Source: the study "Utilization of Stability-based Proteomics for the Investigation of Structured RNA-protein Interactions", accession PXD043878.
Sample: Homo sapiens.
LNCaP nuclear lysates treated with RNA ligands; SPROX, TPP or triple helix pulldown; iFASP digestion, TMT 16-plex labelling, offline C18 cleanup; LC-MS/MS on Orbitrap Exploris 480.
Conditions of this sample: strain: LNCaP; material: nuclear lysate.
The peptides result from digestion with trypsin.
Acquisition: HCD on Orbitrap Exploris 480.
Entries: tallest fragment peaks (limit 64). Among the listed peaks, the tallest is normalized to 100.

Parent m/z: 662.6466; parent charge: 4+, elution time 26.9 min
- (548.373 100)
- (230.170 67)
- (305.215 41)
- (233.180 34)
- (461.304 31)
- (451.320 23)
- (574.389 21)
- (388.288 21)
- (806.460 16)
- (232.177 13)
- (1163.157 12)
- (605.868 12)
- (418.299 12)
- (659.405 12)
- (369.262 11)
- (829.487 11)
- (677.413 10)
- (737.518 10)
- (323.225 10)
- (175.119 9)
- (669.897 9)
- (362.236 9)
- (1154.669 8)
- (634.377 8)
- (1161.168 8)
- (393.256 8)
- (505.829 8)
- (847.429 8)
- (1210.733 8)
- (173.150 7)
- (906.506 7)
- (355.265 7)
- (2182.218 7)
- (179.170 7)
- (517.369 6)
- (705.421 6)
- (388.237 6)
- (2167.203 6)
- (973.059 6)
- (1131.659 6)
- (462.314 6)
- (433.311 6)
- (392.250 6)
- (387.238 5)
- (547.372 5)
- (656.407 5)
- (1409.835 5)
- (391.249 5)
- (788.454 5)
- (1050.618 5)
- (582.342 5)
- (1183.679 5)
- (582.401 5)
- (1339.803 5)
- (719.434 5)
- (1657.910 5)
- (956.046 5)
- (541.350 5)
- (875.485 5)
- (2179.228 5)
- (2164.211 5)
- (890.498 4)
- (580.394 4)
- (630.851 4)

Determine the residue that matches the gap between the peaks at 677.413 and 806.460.
Measured gap 129.047 versus residue mass 129.043: a match to glutamate (E).

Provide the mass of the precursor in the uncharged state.
Computed: 2646.557 Da. Method: (m/z − 1.00728) × 4.

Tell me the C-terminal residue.
K, that is, lysine.

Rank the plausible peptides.
  (+304.21)-K(+304.21)VSSAEGAAK(+304.21)EEPK(+304.21) (confidence 99%)

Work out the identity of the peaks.
451.320	y1
548.373	y2
677.413	y3
806.460	y4
719.434	y8++
906.506	y12++
956.046	y13++
737.518	b1
369.262	b1++
462.314	b3++
505.829	b4++
541.350	b5++
1210.733	b6
605.868	b6++
634.377	b7++
669.897	b8++
1409.835	b9
705.421	b9++
1050.618	b12++
433.311	y1-H2O
659.405	y3-H2O
788.454	y4-H2O
2179.228	b13-H2O
305.215	tag ion

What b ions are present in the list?
b1, b3, b4, b5, b6, b7, b8, b9 and b12.

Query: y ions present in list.
y1, y2, y3, y4, y8, y12 and y13.